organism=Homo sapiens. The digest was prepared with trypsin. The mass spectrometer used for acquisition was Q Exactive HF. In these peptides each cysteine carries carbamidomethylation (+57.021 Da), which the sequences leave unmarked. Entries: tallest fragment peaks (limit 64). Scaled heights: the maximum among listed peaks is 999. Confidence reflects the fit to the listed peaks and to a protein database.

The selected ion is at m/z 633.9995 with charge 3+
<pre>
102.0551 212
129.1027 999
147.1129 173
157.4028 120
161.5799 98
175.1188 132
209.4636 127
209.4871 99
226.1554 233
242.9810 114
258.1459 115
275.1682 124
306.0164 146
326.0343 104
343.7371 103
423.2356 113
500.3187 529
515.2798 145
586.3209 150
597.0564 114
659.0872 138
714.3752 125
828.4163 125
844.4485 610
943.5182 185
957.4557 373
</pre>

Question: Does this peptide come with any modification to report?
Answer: No, none.

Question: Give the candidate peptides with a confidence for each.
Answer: KSAVEAQNEVTENPKQK, probability 99%

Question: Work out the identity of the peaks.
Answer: 147.1129 is y(1) | 275.1682 is y(2) | 500.3187 is y(4) | 844.4485 is y(7) | 943.5182 is y(8) | 515.2798 is b(5) | 258.1459 is b(5)++ | 586.3209 is b(6) | 714.3752 is b(7) | 828.4163 is b(8) | 957.4557 is b(9) | 129.1027 is y(1)-H2O | 226.1554 is int(PK) | 102.0551 is imm(E)

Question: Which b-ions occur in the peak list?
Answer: b5, b6, b7, b8 and b9.

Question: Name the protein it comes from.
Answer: Leucine-rich repeat flightless-interacting protein 1 (LRRFIP1, Q32MZ4), residues 617 to 633.

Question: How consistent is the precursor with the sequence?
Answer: Expected m/z 633.9972; deviation +3.6 ppm.

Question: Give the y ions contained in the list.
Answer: y1, y2, y4, y7 and y8.